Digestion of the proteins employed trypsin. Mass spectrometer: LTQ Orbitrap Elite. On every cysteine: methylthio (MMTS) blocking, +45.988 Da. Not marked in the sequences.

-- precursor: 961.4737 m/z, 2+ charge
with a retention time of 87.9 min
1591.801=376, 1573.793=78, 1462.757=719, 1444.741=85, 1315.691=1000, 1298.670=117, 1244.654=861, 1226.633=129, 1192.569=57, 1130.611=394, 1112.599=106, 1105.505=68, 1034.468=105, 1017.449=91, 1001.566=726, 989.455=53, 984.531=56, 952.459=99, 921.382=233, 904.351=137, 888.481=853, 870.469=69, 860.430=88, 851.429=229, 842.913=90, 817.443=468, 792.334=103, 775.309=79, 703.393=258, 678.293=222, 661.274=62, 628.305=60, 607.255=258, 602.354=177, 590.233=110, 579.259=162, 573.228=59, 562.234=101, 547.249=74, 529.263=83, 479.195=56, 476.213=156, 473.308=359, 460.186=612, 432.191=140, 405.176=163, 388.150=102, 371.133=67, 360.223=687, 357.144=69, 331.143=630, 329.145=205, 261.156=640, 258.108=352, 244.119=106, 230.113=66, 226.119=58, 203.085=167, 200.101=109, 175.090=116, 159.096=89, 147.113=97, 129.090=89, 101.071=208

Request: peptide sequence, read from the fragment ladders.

The precursor, m/z 961.4737 with charge state 2+, has neutral mass 1920.933 Da.

The y series goes from the C-terminus, and its starting value is water plus a proton (19.018):
y1 147.113: +128.095 = K
y2 261.156: +114.043 = N
y3 360.223: +99.067 = V
y4 473.308: +113.085 = L/I
y5 602.354: +129.046 = E
y6 703.393: +101.039 = T
y7 817.443: +114.050 = N
y8 888.481: +71.038 = A
y9 1001.566: +113.085 = L/I
y10 1130.611: +129.045 = possibly E
y11 1244.654: +114.043 = N
y12 1315.691: +71.037 = A
y13 1462.757: +147.066 = F
y14 1591.801: +129.044 = E
Final y -> MH+: 330.14 = a gap, left open

b-ion ladder, read starting at the N-terminus, from a single proton (1.007):
b2 203.085: +202.078 = a gap (could be A + M, or D + S, or T + T, in either order)
b3 331.143: +128.058 = Q
b4 460.186: +129.043 = E
b5 607.255: +147.069 = F
b6 678.293: +71.038 = A
b7 792.334: +114.041 = N
b8 921.382: +129.048 = possibly E
b9 1034.468: +113.086 = L/I
b10 1105.505: +71.037 = A

What the steps support is [gap 202.078]QEFAN[gap 129.048]LANTELVNK; they leave the rest open. Any L could be I.

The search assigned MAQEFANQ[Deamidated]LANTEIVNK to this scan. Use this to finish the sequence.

Gap 202.078 -> MA (202.078)
Gap 129.048 -> Q[Deamidated] (129.043)
Its calculated mass is 1920.925 Da, and the precursor gives 1920.933.

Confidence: 0.98
Fragment matches:
* 101.071 = imm Q
* 147.113 = y1
* 175.090 = a2
* 203.085 = b2
* 230.113 = int(QE-CO)
* 258.108 = int(QE)
* 261.156 = y2
* 329.145 = int(AQE)
* 331.143 = b3
* 360.223 = y3
* 405.176 = int(QEF)
* 432.191 = a4
* 460.186 = b4
* 473.308 = y4
* 476.213 = int(AQEF)
* 579.259 = a5
* 590.233 = b5-NH3
* 602.354 = y5
* 607.255 = b5
* 661.274 = b6-NH3
* 678.293 = b6
* 703.393 = y6
* 775.309 = b7-NH3
* 792.334 = b7
* 817.443 = y7
* 851.429 = y15-H2O^2
* 860.430 = y15^2
* 870.469 = y8-H2O
* 888.481 = y8
* 904.351 = b8-NH3
* 921.382 = b8
* 952.459 = p-H2O^2
* 984.531 = y9-NH3
* 1001.566 = y9
* 1017.449 = b9-NH3
* 1034.468 = b9
* 1105.505 = b10
* 1112.599 = y10-H2O
* 1130.611 = y10
* 1226.633 = y11-H2O
* 1244.654 = y11
* 1298.670 = y12-NH3
* 1315.691 = y12
* 1444.741 = y13-H2O
* 1462.757 = y13
* 1573.793 = y14-H2O
* 1591.801 = y14